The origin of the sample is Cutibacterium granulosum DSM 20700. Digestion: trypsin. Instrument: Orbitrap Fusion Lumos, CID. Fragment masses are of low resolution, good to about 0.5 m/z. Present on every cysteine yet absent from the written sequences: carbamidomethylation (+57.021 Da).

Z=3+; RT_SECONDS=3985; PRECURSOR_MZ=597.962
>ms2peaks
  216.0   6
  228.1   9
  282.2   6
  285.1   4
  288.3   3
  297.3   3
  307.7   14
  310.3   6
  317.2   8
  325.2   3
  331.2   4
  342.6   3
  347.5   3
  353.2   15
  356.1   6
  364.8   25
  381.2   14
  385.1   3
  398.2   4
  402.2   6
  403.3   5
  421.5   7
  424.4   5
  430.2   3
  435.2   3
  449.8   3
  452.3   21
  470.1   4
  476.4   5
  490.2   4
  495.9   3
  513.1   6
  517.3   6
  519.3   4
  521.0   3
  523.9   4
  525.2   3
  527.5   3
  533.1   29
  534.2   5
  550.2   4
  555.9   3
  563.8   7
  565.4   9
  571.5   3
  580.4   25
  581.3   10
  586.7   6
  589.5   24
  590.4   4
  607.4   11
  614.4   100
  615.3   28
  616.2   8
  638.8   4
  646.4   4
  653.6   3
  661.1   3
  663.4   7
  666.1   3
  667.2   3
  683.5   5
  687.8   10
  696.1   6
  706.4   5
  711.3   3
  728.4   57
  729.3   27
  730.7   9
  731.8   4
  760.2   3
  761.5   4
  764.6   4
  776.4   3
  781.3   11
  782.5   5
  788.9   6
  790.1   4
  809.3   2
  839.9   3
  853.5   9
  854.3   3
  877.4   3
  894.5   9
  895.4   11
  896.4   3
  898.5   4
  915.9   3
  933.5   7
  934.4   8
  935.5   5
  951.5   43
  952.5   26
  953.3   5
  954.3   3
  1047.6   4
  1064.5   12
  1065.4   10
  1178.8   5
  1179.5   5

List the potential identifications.
1. TNWYTDLGINPDNLR (secure)

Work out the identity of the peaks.
  288.3 y2
  517.3 y4
  614.4 y5
  307.7 y5²⁺
  728.4 y6
  364.8 y6²⁺
  898.5 y8
  449.8 y8²⁺
  788.9 y13²⁺
  565.4 b4
  781.3 b6
  894.5 b7
  951.5 b8
  1064.5 b9
  533.1 b9²⁺
  934.4 b8-NH3
  615.3 y5 M+1
  729.3 y6 M+1
  782.5 b6 M+1
  935.5 b8-NH3 M+1
  952.5 b8 M+1

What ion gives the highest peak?
m/z 614.4 is labelled y5, which refers to the last 5 residues (PDNLR), charge 1+.

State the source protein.
Glycine--tRNA ligase (glyQS, U1GP05), residues 238 to 252.